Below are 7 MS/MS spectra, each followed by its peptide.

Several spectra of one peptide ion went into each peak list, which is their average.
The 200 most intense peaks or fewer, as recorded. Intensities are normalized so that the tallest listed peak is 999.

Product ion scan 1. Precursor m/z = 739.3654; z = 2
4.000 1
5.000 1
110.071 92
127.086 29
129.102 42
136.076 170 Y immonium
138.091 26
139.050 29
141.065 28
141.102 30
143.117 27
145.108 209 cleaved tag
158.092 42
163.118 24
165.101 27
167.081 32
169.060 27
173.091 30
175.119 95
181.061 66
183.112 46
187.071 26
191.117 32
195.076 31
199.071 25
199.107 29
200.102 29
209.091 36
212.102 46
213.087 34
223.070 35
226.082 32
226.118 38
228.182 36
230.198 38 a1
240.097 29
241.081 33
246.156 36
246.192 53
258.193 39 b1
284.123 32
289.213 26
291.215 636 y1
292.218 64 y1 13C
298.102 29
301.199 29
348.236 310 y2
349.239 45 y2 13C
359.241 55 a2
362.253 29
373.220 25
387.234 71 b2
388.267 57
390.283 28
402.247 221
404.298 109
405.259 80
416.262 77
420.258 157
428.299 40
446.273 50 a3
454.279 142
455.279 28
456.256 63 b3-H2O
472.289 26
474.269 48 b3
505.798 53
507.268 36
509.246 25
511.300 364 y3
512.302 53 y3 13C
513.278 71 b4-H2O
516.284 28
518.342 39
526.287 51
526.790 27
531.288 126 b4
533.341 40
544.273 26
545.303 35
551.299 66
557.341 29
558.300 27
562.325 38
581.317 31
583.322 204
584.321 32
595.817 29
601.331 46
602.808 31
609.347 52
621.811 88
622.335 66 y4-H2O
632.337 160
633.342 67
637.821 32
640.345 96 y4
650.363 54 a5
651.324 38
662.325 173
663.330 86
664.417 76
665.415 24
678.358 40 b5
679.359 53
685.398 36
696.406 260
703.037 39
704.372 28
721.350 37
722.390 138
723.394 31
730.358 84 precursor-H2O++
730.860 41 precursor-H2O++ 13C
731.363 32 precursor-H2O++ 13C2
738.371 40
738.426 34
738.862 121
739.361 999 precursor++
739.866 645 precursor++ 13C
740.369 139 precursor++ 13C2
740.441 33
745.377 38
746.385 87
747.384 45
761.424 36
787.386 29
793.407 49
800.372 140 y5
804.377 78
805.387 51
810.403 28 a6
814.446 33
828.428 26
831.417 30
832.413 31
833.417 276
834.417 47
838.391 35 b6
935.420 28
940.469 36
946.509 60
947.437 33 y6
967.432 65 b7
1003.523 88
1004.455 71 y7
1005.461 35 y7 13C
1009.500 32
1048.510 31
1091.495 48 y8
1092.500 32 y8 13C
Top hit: [iTRAQ4plex]-LESGFC[Carbamidomethyl]EYGK[iTRAQ4plex]
Confidence: very strong
Close rivals: nothing close

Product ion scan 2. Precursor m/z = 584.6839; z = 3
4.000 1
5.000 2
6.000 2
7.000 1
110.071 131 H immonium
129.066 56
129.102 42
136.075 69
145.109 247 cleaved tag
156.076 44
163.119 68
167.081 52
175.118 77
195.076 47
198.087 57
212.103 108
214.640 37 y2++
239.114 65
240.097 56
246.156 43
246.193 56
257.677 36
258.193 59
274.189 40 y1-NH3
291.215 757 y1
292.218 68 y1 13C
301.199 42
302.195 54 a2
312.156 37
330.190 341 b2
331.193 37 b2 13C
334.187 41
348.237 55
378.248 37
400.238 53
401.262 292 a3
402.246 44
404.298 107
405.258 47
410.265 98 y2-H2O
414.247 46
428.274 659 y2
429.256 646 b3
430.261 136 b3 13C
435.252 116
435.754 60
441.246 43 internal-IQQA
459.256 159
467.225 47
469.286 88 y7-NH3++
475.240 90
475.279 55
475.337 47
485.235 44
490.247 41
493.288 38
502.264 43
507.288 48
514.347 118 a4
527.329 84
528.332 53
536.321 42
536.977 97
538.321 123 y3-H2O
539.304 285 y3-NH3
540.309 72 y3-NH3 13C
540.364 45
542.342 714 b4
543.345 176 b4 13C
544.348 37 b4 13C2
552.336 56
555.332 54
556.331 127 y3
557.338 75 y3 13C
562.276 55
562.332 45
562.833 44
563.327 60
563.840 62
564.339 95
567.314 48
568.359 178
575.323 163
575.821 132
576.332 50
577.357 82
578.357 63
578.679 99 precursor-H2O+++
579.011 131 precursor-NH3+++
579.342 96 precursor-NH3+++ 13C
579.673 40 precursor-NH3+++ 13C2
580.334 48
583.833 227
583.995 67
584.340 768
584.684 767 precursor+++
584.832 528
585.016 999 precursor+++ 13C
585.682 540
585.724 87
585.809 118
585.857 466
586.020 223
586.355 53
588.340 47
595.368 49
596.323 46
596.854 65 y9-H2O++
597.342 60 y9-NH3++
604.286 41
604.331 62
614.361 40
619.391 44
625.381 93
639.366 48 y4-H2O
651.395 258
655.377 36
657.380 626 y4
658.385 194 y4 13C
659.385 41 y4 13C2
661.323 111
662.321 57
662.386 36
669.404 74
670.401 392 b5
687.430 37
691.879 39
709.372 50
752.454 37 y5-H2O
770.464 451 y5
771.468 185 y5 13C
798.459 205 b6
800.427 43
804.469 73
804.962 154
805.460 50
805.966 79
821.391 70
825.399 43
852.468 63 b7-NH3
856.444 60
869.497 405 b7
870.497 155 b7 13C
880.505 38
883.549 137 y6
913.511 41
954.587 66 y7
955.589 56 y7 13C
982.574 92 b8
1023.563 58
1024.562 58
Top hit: [iTRAQ4plex]-GQVIQQAILTQHK[iTRAQ4plex]
Confidence: very strong
Close rivals: nothing close

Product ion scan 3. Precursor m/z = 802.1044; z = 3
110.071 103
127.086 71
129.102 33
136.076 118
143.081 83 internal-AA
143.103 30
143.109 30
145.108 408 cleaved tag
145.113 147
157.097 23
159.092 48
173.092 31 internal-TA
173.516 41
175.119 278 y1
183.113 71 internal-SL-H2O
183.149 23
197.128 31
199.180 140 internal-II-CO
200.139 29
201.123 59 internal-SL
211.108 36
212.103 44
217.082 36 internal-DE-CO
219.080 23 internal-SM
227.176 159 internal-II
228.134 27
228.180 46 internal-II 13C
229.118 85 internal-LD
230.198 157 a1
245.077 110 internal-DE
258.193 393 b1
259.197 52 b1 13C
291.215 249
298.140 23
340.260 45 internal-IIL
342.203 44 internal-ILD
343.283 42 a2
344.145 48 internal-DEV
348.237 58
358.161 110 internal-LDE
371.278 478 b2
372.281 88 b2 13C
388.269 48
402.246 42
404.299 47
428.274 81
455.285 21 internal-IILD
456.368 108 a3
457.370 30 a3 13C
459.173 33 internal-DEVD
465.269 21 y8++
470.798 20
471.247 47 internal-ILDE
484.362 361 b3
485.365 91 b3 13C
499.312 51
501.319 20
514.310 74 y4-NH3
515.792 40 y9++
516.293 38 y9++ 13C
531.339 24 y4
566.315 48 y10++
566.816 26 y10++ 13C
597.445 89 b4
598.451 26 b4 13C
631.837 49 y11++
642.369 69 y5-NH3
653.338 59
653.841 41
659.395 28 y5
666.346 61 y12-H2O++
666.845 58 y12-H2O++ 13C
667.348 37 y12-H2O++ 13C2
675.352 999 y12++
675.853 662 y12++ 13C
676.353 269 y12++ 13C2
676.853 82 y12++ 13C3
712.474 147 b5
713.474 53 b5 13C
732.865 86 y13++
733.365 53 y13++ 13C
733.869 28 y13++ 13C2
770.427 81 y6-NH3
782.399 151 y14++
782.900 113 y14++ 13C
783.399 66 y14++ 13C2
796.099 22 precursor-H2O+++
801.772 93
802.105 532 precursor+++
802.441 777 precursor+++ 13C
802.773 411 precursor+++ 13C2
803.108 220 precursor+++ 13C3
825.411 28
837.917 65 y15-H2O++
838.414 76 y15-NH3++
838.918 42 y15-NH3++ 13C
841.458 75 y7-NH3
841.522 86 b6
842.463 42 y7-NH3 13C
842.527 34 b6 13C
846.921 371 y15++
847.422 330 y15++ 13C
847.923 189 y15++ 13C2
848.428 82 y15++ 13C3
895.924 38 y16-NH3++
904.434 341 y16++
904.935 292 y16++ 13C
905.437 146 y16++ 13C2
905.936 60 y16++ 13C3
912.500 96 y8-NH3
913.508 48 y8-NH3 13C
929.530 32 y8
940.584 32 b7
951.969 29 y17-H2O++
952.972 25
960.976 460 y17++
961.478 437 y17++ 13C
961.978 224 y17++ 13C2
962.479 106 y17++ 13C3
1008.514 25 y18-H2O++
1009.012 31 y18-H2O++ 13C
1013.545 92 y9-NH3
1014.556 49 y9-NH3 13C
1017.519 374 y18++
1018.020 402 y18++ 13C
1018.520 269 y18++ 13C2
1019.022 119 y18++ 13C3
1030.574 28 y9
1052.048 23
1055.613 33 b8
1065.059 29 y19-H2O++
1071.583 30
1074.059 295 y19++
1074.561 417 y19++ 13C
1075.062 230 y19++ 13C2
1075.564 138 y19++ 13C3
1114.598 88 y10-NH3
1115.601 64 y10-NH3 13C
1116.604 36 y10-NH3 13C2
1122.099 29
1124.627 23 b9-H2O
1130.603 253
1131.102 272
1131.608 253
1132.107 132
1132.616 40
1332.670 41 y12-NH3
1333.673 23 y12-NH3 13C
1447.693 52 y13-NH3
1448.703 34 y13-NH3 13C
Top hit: [iTRAQ4plex]-IIILDEVDSMTTAAQQSLRR
Confidence: very strong
Close rivals: nothing close

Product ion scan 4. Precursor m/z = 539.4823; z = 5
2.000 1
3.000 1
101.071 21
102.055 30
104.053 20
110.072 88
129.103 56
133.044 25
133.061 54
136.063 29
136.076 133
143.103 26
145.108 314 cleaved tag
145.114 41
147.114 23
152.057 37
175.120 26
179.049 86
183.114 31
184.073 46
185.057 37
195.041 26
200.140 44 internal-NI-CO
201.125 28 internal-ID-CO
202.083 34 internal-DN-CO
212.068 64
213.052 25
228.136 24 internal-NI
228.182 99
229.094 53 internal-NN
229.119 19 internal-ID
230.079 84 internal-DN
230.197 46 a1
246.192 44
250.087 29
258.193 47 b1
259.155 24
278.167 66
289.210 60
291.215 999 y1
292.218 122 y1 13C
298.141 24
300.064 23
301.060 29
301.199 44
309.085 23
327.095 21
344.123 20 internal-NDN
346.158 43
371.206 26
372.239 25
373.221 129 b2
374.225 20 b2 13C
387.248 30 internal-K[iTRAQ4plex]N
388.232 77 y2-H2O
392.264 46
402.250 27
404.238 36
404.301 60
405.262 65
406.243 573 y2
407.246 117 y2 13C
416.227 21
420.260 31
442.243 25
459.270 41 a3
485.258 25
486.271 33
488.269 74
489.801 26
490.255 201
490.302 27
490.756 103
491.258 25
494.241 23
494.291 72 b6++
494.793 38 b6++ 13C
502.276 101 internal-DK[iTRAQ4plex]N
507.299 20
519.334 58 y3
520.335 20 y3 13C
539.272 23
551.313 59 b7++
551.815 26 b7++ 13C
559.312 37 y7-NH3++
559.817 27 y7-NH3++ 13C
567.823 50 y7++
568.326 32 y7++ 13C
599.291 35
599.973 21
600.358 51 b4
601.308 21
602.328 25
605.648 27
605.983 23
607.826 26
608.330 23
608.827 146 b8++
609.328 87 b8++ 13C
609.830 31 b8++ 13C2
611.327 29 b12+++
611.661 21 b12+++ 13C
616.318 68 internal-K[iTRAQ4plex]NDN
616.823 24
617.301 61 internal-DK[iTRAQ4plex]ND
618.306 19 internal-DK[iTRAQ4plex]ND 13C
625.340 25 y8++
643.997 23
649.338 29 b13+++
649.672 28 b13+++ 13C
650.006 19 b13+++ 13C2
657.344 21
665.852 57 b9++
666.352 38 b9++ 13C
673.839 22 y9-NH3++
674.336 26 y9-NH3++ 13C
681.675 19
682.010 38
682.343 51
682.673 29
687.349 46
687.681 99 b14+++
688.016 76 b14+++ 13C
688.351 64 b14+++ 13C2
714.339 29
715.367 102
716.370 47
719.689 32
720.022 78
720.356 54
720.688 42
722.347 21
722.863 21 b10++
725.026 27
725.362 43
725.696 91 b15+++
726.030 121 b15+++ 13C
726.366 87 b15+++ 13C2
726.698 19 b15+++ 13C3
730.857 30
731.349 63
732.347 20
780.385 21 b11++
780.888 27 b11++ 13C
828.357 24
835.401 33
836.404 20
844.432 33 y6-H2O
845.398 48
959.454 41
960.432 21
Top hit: [iTRAQ4plex]-IDNIDK[iTRAQ4plex]NDNNDK[iTRAQ4plex]NDNIDK[iTRAQ4plex]
Confidence: very strong
Close rivals: nothing close

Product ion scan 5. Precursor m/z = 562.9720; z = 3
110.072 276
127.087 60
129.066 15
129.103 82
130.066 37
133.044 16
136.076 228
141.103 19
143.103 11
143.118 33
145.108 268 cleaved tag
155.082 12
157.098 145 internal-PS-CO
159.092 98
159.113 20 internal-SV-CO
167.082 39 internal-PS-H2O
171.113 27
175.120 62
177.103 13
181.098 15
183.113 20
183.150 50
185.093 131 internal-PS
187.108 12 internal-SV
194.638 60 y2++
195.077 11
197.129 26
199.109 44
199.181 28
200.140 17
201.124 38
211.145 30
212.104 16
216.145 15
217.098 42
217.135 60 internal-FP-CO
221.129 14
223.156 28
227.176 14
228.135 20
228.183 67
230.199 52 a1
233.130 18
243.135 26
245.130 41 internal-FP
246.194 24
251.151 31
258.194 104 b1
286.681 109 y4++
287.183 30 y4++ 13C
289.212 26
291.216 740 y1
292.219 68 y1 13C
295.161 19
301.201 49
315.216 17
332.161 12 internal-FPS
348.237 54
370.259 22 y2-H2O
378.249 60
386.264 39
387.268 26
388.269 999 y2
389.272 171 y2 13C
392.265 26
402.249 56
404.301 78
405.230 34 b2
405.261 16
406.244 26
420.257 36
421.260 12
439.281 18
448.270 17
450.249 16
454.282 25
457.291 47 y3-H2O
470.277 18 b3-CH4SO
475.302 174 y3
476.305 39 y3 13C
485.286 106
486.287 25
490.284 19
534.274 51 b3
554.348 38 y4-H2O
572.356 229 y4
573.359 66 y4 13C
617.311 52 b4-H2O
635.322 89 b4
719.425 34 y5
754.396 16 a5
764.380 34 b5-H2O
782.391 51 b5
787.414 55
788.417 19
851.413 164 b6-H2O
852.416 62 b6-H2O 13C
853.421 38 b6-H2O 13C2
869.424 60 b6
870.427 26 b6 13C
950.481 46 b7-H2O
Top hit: [iTRAQ4plex]-IM[Oxidation]ETFSVFPSPK[iTRAQ4plex]
Confidence: very strong
Close rivals: nothing close

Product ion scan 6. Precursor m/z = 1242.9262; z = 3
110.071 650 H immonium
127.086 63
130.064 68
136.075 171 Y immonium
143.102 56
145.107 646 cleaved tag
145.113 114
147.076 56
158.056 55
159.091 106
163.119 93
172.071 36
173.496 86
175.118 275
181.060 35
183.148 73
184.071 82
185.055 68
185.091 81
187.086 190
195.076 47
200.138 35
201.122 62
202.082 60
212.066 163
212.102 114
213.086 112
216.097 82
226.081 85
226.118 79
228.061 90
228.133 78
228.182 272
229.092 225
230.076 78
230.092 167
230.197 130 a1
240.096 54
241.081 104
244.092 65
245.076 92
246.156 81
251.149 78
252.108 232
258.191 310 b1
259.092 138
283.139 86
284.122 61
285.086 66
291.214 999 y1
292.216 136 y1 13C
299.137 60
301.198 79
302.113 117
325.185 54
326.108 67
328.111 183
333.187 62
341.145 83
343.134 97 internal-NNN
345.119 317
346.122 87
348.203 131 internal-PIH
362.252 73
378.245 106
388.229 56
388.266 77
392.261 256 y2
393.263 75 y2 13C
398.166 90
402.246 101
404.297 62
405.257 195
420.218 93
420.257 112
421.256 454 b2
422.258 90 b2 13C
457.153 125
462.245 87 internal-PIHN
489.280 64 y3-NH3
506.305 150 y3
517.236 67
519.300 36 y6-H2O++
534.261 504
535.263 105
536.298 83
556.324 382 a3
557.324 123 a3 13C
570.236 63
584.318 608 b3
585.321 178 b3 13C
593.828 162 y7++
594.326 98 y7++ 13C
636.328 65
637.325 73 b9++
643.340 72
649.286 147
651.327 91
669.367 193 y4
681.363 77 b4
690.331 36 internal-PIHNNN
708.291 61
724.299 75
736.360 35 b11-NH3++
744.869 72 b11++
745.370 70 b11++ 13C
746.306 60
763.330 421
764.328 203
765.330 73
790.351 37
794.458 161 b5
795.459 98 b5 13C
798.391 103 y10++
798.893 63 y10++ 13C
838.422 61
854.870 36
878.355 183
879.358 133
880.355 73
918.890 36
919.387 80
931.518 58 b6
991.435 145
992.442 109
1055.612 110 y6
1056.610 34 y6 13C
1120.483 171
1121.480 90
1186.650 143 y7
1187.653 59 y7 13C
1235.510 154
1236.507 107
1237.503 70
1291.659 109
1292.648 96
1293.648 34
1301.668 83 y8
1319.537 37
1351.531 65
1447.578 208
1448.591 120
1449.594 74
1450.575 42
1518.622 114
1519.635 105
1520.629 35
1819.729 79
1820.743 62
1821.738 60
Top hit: [iTRAQ4plex]-IYYPIHNNNTNVNNNSDMYDMNK[iTRAQ4plex]YNTK[iTRAQ4plex]
Confidence: very strong
Close rivals: nothing close

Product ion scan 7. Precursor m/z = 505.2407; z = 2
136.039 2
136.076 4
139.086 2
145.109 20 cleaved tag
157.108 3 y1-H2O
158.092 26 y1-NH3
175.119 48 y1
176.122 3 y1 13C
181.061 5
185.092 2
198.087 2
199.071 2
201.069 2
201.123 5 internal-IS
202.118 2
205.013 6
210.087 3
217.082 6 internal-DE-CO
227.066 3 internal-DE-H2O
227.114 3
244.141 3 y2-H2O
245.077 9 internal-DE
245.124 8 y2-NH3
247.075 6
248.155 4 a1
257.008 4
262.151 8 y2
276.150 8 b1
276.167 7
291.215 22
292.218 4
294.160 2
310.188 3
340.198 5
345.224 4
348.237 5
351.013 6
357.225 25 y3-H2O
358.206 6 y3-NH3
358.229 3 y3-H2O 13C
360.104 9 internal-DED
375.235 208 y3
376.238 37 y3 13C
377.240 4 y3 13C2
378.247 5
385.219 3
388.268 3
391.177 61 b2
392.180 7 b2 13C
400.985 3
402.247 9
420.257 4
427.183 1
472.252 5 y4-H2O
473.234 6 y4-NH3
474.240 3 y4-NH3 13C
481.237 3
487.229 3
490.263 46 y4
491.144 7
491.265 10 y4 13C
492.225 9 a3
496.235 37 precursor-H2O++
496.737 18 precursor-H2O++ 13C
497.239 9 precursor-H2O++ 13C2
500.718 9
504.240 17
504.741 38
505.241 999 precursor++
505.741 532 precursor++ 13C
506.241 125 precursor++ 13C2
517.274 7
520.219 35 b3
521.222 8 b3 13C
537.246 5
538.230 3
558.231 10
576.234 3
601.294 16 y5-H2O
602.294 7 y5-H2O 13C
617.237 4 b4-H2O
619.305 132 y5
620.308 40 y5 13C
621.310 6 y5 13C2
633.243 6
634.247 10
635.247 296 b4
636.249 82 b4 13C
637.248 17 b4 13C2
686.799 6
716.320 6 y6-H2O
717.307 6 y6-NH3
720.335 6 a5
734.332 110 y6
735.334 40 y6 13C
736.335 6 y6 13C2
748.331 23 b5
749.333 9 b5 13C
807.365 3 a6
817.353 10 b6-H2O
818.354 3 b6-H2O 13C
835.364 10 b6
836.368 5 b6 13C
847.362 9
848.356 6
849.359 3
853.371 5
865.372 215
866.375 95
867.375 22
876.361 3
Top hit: [iTRAQ4plex]-MDEDISR
Confidence: very strong
Close rivals: nothing close

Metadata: The biological source of the sample is Plasmodium falciparum. Frag. method: HCD.